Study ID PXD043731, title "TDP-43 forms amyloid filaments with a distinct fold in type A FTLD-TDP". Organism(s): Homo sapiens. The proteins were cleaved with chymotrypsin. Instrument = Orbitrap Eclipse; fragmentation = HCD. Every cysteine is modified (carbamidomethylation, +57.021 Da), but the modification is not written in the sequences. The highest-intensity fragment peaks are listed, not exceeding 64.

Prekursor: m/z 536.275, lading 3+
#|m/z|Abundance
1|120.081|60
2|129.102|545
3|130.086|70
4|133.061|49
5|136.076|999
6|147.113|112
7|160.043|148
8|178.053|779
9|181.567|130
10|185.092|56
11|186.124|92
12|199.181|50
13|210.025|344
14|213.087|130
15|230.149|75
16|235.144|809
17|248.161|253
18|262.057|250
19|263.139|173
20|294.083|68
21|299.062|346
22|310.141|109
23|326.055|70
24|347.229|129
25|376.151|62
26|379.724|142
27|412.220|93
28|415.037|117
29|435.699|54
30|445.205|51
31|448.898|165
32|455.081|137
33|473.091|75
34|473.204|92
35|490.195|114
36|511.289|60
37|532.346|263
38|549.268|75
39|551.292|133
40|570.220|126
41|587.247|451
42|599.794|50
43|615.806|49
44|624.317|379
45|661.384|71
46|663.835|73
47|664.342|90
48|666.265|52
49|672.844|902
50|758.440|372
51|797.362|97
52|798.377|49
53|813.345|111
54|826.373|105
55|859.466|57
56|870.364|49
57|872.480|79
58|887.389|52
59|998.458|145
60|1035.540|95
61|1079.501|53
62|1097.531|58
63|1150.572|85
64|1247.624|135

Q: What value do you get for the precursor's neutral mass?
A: The m/z less the proton mass (1.00728), all multiplied by 3, is 1605.803 Da.

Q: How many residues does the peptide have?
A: Its length is 14 residues.

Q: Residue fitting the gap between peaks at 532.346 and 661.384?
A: The residue mass of glutamate (E) is 129.043, which matches the gap of 129.038.

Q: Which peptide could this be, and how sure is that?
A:
1) VYPPDYNPEGKVTK: 99%

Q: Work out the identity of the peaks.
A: 136.076 imm. Y, 672.844 y12++, 235.144 a2, 129.102 y1-H2O, 587.247 internal-PPDYN, 624.317 y11++, 758.440 y7, 532.346 y5, 248.161 y2, 263.139 b2, 448.898 y12+++, 379.724 y7++, 1247.624 y11, 213.087 internal-PD, 347.229 y3, 490.195 internal-PDYN, 147.113 y1, 310.141 internal-PPD, 1035.540 y9, 412.220 internal-PEGK, 473.204 internal-YPPD, 186.124 internal-GK, 664.342 y12-H2O++ 13C, 1150.572 y10, 872.480 y8, 230.149 y2-H2O, 663.835 y12-H2O++, 661.384 y6, 130.086 y1-NH3, 376.151 internal-PDY, 511.289 internal-PEGKV, 185.092 internal-PD-CO, 615.806 y11-NH3++